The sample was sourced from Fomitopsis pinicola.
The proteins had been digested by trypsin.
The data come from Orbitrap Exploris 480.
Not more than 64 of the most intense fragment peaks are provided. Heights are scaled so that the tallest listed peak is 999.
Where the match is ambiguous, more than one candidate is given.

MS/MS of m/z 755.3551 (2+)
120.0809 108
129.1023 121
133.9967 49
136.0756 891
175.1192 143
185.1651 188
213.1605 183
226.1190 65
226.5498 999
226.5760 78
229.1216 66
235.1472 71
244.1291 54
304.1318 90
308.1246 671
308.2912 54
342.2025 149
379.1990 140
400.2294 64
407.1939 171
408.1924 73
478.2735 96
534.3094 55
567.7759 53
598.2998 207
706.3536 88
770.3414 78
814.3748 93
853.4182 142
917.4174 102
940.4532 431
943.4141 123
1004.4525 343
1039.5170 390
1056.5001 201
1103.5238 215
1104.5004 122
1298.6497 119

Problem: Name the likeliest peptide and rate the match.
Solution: SGYVVSFGDM(ox)LYR
Est. probability: 0.99

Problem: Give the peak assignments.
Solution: 175.1192 -> y1, 598.2998 -> y4, 770.3414 -> y6, 917.4174 -> y7, 1004.4525 -> y8, 1103.5238 -> y9, 308.1246 -> b3, 407.1939 -> b4, 706.3536 -> y6-CH4SO, 853.4182 -> y7-CH4SO, 940.4532 -> y8-CH4SO, 1039.5170 -> y9-CH4SO, 379.1990 -> a4, 120.0809 -> imm F, 136.0756 -> imm Y
Likely interfering peptide: LVEILESEPYYR (2+, m/z 755.89): 213.1605 -> b2, 342.2025 -> b3, 814.3748 -> y6, 943.4141 -> y7, 1056.5001 -> y8